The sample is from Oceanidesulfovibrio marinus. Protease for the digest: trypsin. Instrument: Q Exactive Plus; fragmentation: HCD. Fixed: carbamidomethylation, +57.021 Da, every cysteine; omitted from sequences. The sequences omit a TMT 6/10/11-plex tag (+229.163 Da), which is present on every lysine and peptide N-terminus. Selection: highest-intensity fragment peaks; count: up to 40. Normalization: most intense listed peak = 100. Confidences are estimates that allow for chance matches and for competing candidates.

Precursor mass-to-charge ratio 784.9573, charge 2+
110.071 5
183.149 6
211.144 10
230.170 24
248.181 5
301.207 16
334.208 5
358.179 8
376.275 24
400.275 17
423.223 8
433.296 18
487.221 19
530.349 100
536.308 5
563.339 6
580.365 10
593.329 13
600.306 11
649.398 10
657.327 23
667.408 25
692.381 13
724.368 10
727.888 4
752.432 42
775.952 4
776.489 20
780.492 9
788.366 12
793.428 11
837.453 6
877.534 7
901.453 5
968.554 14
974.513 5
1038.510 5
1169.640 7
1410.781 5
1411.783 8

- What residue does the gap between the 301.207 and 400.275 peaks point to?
  The difference is 99.068, which corresponds to valine (V), residue mass 99.068.

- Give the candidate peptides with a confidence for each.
  AVYETPVGFK
P(correct): 0.98
Other possibilities: none found

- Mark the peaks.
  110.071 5 unknown
183.149 6 unknown
211.144 10 unknown
230.170 24 tag ion
248.181 5 unknown
301.207 16 b1
334.208 5 unknown
358.179 8 unknown
376.275 24 y1
400.275 17 b2
423.223 8 unknown
433.296 18 unknown
487.221 19 unknown
530.349 100 unknown
536.308 5 unknown
563.339 6 b3
580.365 10 y3
593.329 13 unknown
600.306 11 unknown
649.398 10 unknown
657.327 23 unknown
667.408 25 unknown
692.381 13 b4
724.368 10 unknown
727.888 4 unknown
752.432 42 unknown
775.952 4 precursor-H2O^2+
776.489 20 y5
780.492 9 unknown
788.366 12 unknown
793.428 11 b5
837.453 6 unknown
877.534 7 y6
901.453 5 unknown
968.554 14 unknown
974.513 5 unknown
1038.510 5 unknown
1169.640 7 y8
1410.781 5 unknown
1411.783 8 unknown

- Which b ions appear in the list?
  b1, b2, b3, b4 and b5.